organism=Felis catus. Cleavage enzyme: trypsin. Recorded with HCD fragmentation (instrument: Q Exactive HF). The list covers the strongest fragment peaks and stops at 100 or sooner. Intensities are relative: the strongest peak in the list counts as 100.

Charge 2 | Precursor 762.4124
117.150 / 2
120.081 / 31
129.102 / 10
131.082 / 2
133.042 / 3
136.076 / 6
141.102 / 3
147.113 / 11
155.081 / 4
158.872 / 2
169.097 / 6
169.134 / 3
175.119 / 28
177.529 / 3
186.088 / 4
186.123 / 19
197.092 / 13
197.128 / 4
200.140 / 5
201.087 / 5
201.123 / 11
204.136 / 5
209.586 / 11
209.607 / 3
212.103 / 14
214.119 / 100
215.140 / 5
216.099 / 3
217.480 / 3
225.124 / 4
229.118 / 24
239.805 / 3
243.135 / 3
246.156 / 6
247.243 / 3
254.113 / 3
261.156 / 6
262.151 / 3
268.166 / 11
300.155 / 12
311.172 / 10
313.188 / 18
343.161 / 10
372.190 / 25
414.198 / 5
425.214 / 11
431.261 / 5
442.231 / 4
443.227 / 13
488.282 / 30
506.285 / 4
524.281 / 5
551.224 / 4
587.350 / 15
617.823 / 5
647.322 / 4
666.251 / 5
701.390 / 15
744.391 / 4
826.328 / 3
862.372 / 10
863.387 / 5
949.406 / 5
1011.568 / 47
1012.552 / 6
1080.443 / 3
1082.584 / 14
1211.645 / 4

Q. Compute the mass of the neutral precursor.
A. By the relation M = (m/z − 1.00728) × 2, M is 1522.810 Da.

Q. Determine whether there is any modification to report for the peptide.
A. None to report.

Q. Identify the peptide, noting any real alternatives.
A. {"VNVEAPNVNVGGLGGK": "99%"}

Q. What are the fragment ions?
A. y1 147.113; y2 204.136; y3 261.156; y5 431.261; y6 488.282; y7 587.350; y8 701.390; y11 1011.568; y11^2+ 506.285; y12 1082.584; y13 1211.645; b2 214.119; b3 313.188; b4 442.231; y1-H2O 129.102; b2-NH3 197.092; a2 186.123; int(AP-CO) 141.102; int(AP) 169.097; int(EA) 201.087; int(VE-CO) 201.123; int(PN) 212.103; int(VE) 229.118; int(VEA) 300.155; int(PNV) 311.172; int(NVE) 343.161; int(NVEA) 414.198; int(PNVN) 425.214; int(PNVNV) 524.281

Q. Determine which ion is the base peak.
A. Ion: b2. m/z: 214.119. Corresponds to the first 2 residues (VN), charge 1+.

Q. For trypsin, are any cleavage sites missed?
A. Count: 0.

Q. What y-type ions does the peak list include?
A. y1, y2, y3, y5, y6, y7, y8, y11, y12 and y13.